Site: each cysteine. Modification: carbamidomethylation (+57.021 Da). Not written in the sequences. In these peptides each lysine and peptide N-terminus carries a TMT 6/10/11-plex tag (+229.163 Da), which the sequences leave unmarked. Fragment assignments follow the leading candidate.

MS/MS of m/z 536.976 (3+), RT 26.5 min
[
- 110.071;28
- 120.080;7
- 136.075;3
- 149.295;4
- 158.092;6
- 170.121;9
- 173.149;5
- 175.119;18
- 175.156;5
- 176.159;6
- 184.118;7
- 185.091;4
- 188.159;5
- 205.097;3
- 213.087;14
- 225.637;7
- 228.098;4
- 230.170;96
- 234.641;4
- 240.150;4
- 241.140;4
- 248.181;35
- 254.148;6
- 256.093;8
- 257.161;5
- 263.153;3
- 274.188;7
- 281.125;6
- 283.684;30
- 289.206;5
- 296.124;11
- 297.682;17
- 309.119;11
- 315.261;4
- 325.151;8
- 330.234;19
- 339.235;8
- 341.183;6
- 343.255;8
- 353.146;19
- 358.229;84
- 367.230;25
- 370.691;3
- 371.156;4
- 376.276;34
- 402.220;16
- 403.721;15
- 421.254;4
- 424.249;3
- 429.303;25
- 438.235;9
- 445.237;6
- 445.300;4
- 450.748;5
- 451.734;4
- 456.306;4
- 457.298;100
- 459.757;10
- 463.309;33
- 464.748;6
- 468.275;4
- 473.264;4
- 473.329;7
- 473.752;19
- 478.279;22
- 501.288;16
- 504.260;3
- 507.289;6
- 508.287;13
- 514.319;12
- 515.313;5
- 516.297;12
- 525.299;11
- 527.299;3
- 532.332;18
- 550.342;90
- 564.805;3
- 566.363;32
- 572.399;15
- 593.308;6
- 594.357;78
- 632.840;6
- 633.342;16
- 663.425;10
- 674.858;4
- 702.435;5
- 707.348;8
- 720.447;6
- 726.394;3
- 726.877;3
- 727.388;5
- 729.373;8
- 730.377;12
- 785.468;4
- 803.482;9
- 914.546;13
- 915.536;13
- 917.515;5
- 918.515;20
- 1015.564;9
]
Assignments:
- 376.276: y1 +K
- 463.309: y2 +S
- 550.342: y3 +S
- 663.425: y4 +I
- 720.447: y5 +G
- 803.482: y6 +T[Dehydrated]
- 918.515: y7 +D
- 459.757: y7++
- 1015.564: y8 +P
- 508.287: y8++
- 358.229: b1 +Q
- 457.298: b2 +V
- 594.357: b3 +H
- 297.682: b3++
- 403.721: b5++ +PD
- 445.237: b6++ +T[Dehydrated]
- 473.752: b7++ +G
- 445.300: y2-H2O
- 532.332: y3-H2O
- 702.435: y5-H2O
- 785.468: y6-H2O
- 464.748: b7-H2O++
- 564.805: b9-H2O++
- 330.234: a1
- 429.303: a2
- 566.363: a3
- 185.091: internal PD-CO
- 213.087: internal PD
- 256.093: internal DT[Dehydrated]G
- 296.124: internal PDT[Dehydrated]
- 341.183: internal T[Dehydrated]GIS
- 353.146: internal PDT[Dehydrated]G
- 110.071: immonium H
- 230.170: tag ion
Call: QVHPDT[Dehydrated]GISSK (prob. 0.80); alternatively QVHPD[Dehydrated]TGISSK (prob. 0.05)
Localization is not certain.

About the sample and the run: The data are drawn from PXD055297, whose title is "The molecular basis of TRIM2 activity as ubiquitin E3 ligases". The study's record names Homo sapiens and Mus musculus. Recorded for this sample: method: TMT isobaric labelling, high pH reversed-phase fractionation, nanoLC-MS/MS DDA; fraction: fraction 10. Digest: trypsin. Fragmentation technique: HCD.